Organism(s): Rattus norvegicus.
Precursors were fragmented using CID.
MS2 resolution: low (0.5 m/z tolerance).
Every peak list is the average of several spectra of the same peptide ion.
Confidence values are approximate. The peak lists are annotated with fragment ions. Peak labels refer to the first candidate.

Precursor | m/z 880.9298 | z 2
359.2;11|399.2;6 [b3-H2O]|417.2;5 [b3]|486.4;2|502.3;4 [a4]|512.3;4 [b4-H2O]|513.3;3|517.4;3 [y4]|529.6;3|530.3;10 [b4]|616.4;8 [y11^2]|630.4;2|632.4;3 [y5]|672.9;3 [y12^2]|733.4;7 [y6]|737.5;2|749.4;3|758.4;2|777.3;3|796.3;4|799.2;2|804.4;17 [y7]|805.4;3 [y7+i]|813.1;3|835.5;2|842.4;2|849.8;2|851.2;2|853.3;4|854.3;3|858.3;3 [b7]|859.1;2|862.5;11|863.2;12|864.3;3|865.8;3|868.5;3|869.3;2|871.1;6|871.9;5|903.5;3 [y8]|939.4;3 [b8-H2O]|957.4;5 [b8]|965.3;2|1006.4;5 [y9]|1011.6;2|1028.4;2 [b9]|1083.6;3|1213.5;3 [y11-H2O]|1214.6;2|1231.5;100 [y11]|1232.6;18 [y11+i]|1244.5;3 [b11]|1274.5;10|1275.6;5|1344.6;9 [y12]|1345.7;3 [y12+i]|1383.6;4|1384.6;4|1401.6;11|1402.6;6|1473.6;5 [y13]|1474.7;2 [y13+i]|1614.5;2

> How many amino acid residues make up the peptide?
Number of residues: 15.

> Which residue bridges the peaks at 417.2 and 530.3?
The spacing of 113.1 matches leucine or isoleucine (L/I), whose residue mass is 113.1.

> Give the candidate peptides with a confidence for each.
1. WTELPQCVATDQLEK 99%

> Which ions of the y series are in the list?
y4, y5, y6, y7, y8, y9, y11, y12 and y13.

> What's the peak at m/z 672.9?
You are looking at y12^2 at m/z 672.9, which corresponds to the last 12 residues (LPQCVATDQLEK), charge 2+.

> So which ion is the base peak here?
Peak m/z 1231.5 -> y11: the last 11 residues (PQCVATDQLEK), charge 1+.